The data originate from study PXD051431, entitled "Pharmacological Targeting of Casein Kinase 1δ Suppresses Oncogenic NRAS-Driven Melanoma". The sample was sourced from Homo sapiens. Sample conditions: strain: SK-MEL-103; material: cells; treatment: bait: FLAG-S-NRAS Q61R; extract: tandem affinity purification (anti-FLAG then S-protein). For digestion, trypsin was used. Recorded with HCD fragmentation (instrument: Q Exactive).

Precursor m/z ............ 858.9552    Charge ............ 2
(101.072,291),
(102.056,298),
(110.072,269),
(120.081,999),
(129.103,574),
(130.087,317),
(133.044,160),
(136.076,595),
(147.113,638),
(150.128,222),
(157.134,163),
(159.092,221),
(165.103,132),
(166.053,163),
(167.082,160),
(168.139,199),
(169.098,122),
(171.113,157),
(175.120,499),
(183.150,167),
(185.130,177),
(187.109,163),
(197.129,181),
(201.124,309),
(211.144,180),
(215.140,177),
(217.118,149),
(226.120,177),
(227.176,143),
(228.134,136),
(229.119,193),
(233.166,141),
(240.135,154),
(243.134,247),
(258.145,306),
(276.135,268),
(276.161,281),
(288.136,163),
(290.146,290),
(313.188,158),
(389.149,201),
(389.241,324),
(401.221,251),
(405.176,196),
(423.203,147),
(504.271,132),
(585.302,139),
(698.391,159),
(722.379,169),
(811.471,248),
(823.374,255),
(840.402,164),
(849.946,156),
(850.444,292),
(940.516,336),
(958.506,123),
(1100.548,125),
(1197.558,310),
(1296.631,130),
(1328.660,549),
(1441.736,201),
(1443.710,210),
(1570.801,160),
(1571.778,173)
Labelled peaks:
m/z 147.113: y1
m/z 276.161: y2
m/z 389.241: y3
m/z 504.271: y4
m/z 585.302: b5
m/z 698.391: b6
m/z 811.471: b7
m/z 940.516: b8
m/z 1100.548: b9
m/z 1328.660: b11
m/z 1441.736: b12
m/z 1570.801: b13
m/z 129.103: y1-H2O
m/z 130.087: y1-NH3
m/z 258.145: y2-H2O
m/z 849.946: prec-H2O 2+
m/z 850.444: prec-NH3 2+
m/z 389.149: internal C(cam)LD
m/z 102.056: Imm-E
m/z 133.044: Imm-C(cam)
Likeliest peptide: RAVEELLEC(cam)LDLEK
Posterior probability: 0.99
Mass error: +11.3 ppm | Explained intensity: 36% | Bonds covered: 9 of 13 | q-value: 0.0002 | Organism: Homo sapiens | Measured neutral mass: 1715.896 Da | Residues whose order the peaks leave open: R1-E5